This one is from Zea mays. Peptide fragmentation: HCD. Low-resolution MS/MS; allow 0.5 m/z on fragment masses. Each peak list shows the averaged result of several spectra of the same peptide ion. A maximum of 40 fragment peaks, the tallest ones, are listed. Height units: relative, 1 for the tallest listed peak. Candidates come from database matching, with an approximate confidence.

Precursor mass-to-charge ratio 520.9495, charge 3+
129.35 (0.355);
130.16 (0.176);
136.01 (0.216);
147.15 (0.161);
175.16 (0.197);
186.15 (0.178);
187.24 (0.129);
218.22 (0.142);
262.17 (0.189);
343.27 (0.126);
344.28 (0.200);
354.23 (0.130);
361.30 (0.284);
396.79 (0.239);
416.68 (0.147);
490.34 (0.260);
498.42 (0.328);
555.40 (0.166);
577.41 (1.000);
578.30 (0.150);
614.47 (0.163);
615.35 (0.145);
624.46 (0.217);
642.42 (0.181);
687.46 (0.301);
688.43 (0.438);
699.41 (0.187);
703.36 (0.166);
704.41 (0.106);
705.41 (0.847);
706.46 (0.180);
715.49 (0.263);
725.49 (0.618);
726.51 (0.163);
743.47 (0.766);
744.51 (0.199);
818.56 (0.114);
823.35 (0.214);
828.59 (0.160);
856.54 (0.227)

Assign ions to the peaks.
y1 at 175.16; y2 at 262.17; y3 at 361.30; y4 at 490.34; y5 at 577.41; y6 at 705.41; y7 at 818.56; y13++ at 703.36; b4 at 498.42; b5 at 555.40; b6 at 642.42; b7 at 743.47; b8 at 856.54; y3-H2O at 343.27; y3-NH3 at 344.28; y6-NH3 at 688.43; b6-H2O at 624.46; b7-H2O at 725.49; a6 at 614.47; y5 iso1 at 578.30; y6 iso1 at 706.46; b7-H2O iso1 at 726.51; b7 iso1 at 744.51

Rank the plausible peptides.
RLLDGSTLQSEVSR (firm, 99%)